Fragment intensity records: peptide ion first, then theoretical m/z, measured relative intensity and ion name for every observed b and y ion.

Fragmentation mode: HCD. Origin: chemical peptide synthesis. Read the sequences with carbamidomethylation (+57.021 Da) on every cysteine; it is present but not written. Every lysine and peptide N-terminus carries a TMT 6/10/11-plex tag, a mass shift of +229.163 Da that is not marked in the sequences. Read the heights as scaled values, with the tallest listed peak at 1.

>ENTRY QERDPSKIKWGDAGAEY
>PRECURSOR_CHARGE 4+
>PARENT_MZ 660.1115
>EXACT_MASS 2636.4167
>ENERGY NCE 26
x=940.520 y=0.237 <y13 2+>;
x=819.455 y=0.316 <b16 3+>;
x=776.441 y=0.158 <b15 3+>;
x=758.399 y=0.026 <b4>;
x=752.762 y=0.105 <b14 3+>;
x=733.755 y=0.026 <b13 3+>;
x=710.075 y=0.211 <b12 3+>;
x=590.700 y=0.053 <b9 3+>;
x=510.219 y=0.026 <y5>;
x=487.271 y=0.026 <b2>;
x=379.703 y=1.000 <b4 2+>;
x=322.190 y=0.026 <b3 2+>;
x=182.081 y=0.316 <y1>
//

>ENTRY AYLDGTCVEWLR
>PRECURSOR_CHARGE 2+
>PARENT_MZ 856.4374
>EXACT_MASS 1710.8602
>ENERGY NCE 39
x=1537.756 y=0.050 <b11>;
x=1411.667 y=0.170 <y11>;
x=1248.604 y=0.130 <y10>;
x=1238.592 y=0.280 <b9>;
x=1135.520 y=0.210 <y9>;
x=1109.550 y=0.140 <b8>;
x=1020.493 y=1.000 <y8>;
x=1010.481 y=0.240 <b7>;
x=963.472 y=0.030 <y7>;
x=862.424 y=0.050 <y6>;
x=850.451 y=0.190 <b6>;
x=749.403 y=0.160 <b5>;
x=702.393 y=0.070 <y5>;
x=692.382 y=0.780 <b4>;
x=603.325 y=0.050 <y4>;
x=577.355 y=0.250 <b3>;
x=482.239 y=0.040 <y7 2+>;
x=474.282 y=0.530 <y3>;
x=464.271 y=0.650 <b2>;
x=301.207 y=0.960 <b1>;
x=288.203 y=0.110 <y2>;
x=175.119 y=0.950 <y1>
//

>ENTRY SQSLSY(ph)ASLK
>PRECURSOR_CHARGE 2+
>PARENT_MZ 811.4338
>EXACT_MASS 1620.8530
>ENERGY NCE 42
x=1246.592 y=0.010 <b9>;
x=1177.607 y=0.050 <y8>;
x=1133.508 y=0.050 <b8>;
x=1090.575 y=0.040 <y7>;
x=1046.476 y=0.100 <b7>;
x=977.491 y=0.130 <y6>;
x=975.439 y=0.090 <b6>;
x=890.459 y=0.070 <y5>;
x=732.409 y=0.380 <b5>;
x=647.429 y=0.300 <y4>;
x=645.377 y=0.410 <b4>;
x=576.392 y=0.370 <y3>;
x=532.293 y=0.660 <b3>;
x=489.360 y=0.310 <y2>;
x=445.261 y=0.570 <b2>;
x=376.276 y=1.000 <y1>;
x=317.202 y=0.570 <b1>
//

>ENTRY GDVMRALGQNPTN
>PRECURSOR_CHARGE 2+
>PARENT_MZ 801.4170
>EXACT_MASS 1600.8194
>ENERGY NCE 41
x=1271.673 y=0.150 <b10>;
x=1200.615 y=0.100 <y11>;
x=1157.630 y=0.080 <b9>;
x=1029.571 y=0.130 <b8>;
x=788.429 y=0.090 <b5>;
x=735.390 y=0.130 <b12 2+>;
x=684.866 y=0.200 <b11 2+>;
x=636.340 y=0.690 <b10 2+>;
x=632.328 y=0.290 <b4>;
x=579.319 y=0.320 <b9 2+>;
x=515.289 y=0.140 <b8 2+>;
x=501.287 y=0.520 <b3>;
x=486.779 y=0.070 <b7 2+>;
x=445.204 y=0.060 <y4>;
x=430.237 y=0.080 <b6 2+>;
x=402.219 y=1.000 <b2>;
x=331.161 y=0.560 <y3>;
x=287.192 y=0.130 <b1>;
x=234.108 y=0.450 <y2>;
x=133.061 y=0.190 <y1>
//

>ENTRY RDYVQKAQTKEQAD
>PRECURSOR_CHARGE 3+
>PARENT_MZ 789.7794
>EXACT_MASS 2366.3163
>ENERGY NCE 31
x=1476.842 y=0.050 <y9>;
x=1119.584 y=0.350 <y8>;
x=1048.547 y=0.275 <y7>;
x=1018.099 y=0.050 <b11 2+>;
x=991.533 y=0.125 <y13 2+>;
x=953.578 y=0.050 <b10 2+>;
x=934.020 y=1.000 <y12 2+>;
x=920.489 y=0.275 <y6>;
x=891.489 y=0.125 <b5>;
x=852.488 y=0.125 <y11 2+>;
x=819.441 y=0.275 <y5>;
x=802.954 y=0.300 <y10 2+>;
x=774.949 y=0.225 <b9 2+>;
x=763.430 y=0.375 <b4>;
x=738.925 y=0.275 <y9 2+>;
x=724.425 y=0.600 <b8 2+>;
x=664.362 y=0.375 <b3>;
x=660.395 y=0.600 <b7 2+>;
x=624.877 y=0.900 <b6 2+>;
x=205.082 y=0.025 <y2>;
x=134.045 y=0.050 <y1>
//

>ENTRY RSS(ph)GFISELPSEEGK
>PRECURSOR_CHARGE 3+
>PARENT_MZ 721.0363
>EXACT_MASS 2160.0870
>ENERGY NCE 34
x=1286.634 y=0.040 <b9>;
x=1204.626 y=0.050 <y9>;
x=1173.550 y=0.050 <b8>;
x=1117.594 y=0.020 <y8>;
x=988.551 y=0.060 <y7>;
x=957.476 y=0.030 <b6>;
x=875.467 y=1.000 <y6>;
x=844.392 y=0.040 <b5>;
x=778.414 y=0.380 <y5>;
x=761.404 y=0.010 <y12 2+>;
x=691.382 y=0.240 <y4>;
x=643.821 y=0.280 <b9 2+>;
x=587.279 y=0.520 <b8 2+>;
x=562.340 y=0.420 <y3>;
x=522.758 y=0.080 <b7 2+>;
x=494.779 y=0.060 <y7 2+>;
x=479.241 y=0.530 <b6 2+>;
x=438.237 y=0.560 <y6 2+>;
x=433.297 y=0.660 <y2>;
x=422.699 y=0.320 <b5 2+>;
x=386.271 y=0.050 <b1>;
x=376.276 y=0.340 <y1>;
x=349.165 y=0.020 <b4 2+>;
x=320.654 y=0.050 <b3 2+>;
x=237.155 y=0.010 <b2 2+>;
x=193.639 y=0.020 <b1 2+>
//

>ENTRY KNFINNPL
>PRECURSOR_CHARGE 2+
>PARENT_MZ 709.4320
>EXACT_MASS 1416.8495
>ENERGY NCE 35
x=1189.709 y=0.210 <b6>;
x=1075.666 y=0.190 <b5>;
x=961.624 y=0.110 <b4>;
x=848.539 y=0.160 <b3>;
x=643.885 y=0.080 <b7 2+>;
x=595.358 y=1.000 <b6 2+>;
x=587.428 y=0.100 <b1>;
x=538.337 y=0.820 <b5 2+>;
x=481.315 y=0.310 <b4 2+>;
x=343.198 y=0.060 <y3>;
x=229.155 y=0.810 <y2>
//

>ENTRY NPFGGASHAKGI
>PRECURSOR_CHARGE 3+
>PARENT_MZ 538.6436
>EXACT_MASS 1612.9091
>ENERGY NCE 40
x=1026.589 y=0.050 <y9>;
x=860.446 y=0.540 <b7>;
x=841.509 y=0.070 <y6>;
x=773.414 y=0.470 <b6>;
x=754.477 y=0.150 <y5>;
x=702.377 y=0.510 <b5>;
x=645.356 y=0.110 <b4>;
x=635.859 y=0.150 <y11 2+>;
x=617.418 y=1.000 <y4>;
x=588.334 y=0.120 <b3>;
x=587.333 y=0.060 <y10 2+>;
x=546.381 y=0.620 <y3>;
x=534.775 y=0.060 <b9 2+>;
x=513.798 y=0.070 <y9 2+>;
x=499.256 y=0.210 <b8 2+>;
x=441.266 y=0.060 <b2>;
x=421.258 y=0.090 <y6 2+>;
x=377.742 y=0.300 <y5 2+>;
x=344.213 y=0.600 <b1>;
x=189.123 y=0.090 <y2>;
x=132.102 y=0.060 <y1>
//

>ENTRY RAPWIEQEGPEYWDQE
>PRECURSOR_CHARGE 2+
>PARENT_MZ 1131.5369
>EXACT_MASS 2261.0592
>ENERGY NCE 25
x=1685.849 y=0.010 <b12>;
x=1296.690 y=0.030 <b9>;
x=1280.507 y=0.030 <y10>;
x=1239.668 y=0.100 <b8>;
x=1152.448 y=0.020 <y9>;
x=1110.626 y=0.050 <b7>;
x=1058.010 y=0.240 <b15 2+>;
x=1023.405 y=0.120 <y8>;
x=993.981 y=1.000 <b14 2+>;
x=982.567 y=0.100 <b6>;
x=966.384 y=0.050 <y7>;
x=936.468 y=0.160 <b13 2+>;
x=853.525 y=0.100 <b5>;
x=843.428 y=0.190 <b12 2+>;
x=761.896 y=0.150 <b11 2+>;
x=740.440 y=0.040 <b4>;
x=740.289 y=0.060 <y5>;
x=648.849 y=0.010 <b9 2+>;
x=620.338 y=0.020 <b8 2+>;
x=577.225 y=0.070 <y4>;
x=457.308 y=0.090 <b2>;
x=391.146 y=0.040 <y3>;
x=386.271 y=0.100 <b1>;
x=276.119 y=0.050 <y2>
//

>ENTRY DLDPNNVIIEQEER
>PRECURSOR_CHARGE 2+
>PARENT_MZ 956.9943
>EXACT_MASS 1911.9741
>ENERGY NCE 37
x=1568.792 y=0.030 <y13>;
x=1455.707 y=0.020 <y12>;
x=1352.726 y=0.010 <b10>;
x=1340.680 y=0.570 <y11>;
x=1243.628 y=0.020 <y10>;
x=1223.683 y=0.020 <b9>;
x=1129.585 y=0.030 <y9>;
x=1110.599 y=0.060 <b8>;
x=1015.542 y=0.030 <y8>;
x=997.515 y=0.100 <b7>;
x=916.473 y=0.070 <y7>;
x=898.447 y=0.130 <b6>;
x=803.389 y=0.060 <y6>;
x=784.404 y=0.050 <b5>;
x=690.305 y=0.050 <y5>;
x=670.361 y=0.020 <b4>;
x=573.308 y=1.000 <b3>;
x=561.263 y=0.140 <y4>;
x=458.281 y=0.130 <b2>;
x=433.204 y=0.020 <y3>;
x=345.197 y=0.420 <b1>;
x=304.162 y=0.150 <y2>;
x=175.119 y=0.190 <y1>
//

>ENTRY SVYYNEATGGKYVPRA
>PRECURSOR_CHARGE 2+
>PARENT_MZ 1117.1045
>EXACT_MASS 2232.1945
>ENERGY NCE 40
x=1491.812 y=0.030 <y12>;
x=1248.726 y=0.060 <y10>;
x=1214.589 y=0.070 <b9>;
x=1177.689 y=0.030 <y9>;
x=1076.641 y=0.060 <y8>;
x=985.483 y=0.090 <b6>;
x=856.440 y=0.100 <b5>;
x=814.938 y=0.040 <b11 2+>;
x=742.397 y=0.100 <b4>;
x=605.341 y=0.040 <y5>;
x=579.334 y=0.310 <b3>;
x=442.277 y=0.060 <y4>;
x=416.271 y=0.670 <b2>;
x=343.209 y=0.200 <y3>;
x=317.202 y=1.000 <b1>
//